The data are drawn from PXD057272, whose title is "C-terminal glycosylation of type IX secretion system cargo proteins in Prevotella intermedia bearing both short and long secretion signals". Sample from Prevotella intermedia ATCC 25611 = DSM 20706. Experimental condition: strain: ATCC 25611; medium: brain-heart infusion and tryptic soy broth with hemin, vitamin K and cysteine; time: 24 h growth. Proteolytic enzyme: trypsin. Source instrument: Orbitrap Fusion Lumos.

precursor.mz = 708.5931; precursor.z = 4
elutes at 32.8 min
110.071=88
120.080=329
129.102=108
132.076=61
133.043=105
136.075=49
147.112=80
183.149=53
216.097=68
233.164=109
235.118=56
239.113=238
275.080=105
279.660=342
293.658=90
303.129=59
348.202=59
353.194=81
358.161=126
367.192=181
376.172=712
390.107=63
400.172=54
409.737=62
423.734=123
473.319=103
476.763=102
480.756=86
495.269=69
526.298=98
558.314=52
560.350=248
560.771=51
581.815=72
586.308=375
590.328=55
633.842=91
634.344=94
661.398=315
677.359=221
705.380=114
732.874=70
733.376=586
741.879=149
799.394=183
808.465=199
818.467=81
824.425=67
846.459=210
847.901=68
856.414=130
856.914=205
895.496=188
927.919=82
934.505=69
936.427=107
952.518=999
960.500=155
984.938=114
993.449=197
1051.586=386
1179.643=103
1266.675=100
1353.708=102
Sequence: THHPIFINC(cam)NDESSQVGSFTSGLRK
Match probability: 98%
Close rivals: none found
Chemical formula: C121H187N37O40S | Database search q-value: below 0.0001 | Precursor neutral mass: 2830.343 Da | Stretches of unproven order: T1-H2, P4-I5, G22-R24
Peaks accounted for:
| m/z | ion |
|---|---|
| 110.071 | imm. H |
| 120.080 | imm. F |
| 129.102 | y1-H2O+ |
| 133.043 | imm. C(cam) |
| 147.112 | y1+ |
| 216.097 | internal SQ |
| 235.118 | internal HP |
| 239.113 | b2+ |
| 275.080 | internal NC(cam) |
| 293.658 | b5++ |
| 303.129 | internal SSQ |
| 348.202 | internal HPI |
| 358.161 | b3-H2O+ |
| 367.192 | b6++ |
| 376.172 | b3+ |
| 390.107 | internal C(cam)ND |
| 423.734 | b7++ |
| 473.319 | y4+ |
| 476.763 | y9++ |
| 480.756 | b8++ |
| 495.269 | internal HPIF |
| 526.298 | y10++ |
| 558.314 | a5+ |
| 560.350 | y5+ |
| 560.771 | b9++ |
| 581.815 | y11-NH3++ |
| 586.308 | b5+ |
| 590.328 | y11++ |
| 633.842 | y12++ |
| 634.344 | y12++ 13C |
| 661.398 | y6+ |
| 677.359 | y13++ |
| 705.380 | a6+ |
| 732.874 | y14-H2O++ |
| 733.376 | b6+ |
| 741.879 | y14++ |
| 799.394 | y15++ |
| 808.465 | y7+ |
| 818.467 | a7+ |
| 846.459 | b7+ |
| 847.901 | y16-NH3++ |
| 856.414 | y16++ |
| 856.914 | y16++ 13C |
| 895.496 | y8+ |
| 927.919 | y17-NH3++ |
| 934.505 | y9-H2O+ |
| 936.427 | y17++ |
| 952.518 | y9+ |
| 960.500 | b8+ |
| 984.938 | y18-NH3++ |
| 993.449 | y18++ |
| 1051.586 | y10+ |
| 1179.643 | y11+ |
| 1266.675 | y12+ |
| 1353.708 | y13+ |